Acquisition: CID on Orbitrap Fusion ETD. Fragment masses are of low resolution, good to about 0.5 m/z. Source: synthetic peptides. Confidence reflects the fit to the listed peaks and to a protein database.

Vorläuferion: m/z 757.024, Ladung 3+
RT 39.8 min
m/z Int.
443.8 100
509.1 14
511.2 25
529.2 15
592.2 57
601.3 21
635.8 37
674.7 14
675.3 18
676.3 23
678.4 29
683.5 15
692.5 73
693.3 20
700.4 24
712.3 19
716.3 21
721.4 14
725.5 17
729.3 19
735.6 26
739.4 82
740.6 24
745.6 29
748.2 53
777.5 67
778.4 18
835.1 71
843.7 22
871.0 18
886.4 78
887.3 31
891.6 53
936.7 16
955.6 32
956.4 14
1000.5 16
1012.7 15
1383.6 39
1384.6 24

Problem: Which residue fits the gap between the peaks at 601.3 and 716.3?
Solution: A residue mass of 115.0, that of aspartate (D), matches the observed gap of 115.0.

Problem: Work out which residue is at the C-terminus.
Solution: Histidine, written H.

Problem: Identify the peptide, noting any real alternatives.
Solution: MDIQLDPARDDLPLM[Oxidation]ANTSH
ID confidence: 99%

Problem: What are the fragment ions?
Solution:
y8(2+)	443.8
y5-H2O	511.2
y5	529.2
b5	601.3
b11(2+)	635.8
y18(3+)	675.3
y6	676.3
b12-H2O(2+)	683.5
b12(2+)	692.5
b6	716.3
y13(2+)	729.3
y14(2+)	777.5
y15(2+)	835.1
b15(2+)	871.0
y8	886.4
y8 isotope	887.3
y16(2+)	891.6
y17(2+)	955.6
b12	1383.6
b12 isotope	1384.6

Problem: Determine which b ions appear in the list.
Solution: b5, b6, b11, b12 and b15.

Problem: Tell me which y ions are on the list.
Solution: y5, y6, y8, y13, y14, y15, y16, y17 and y18.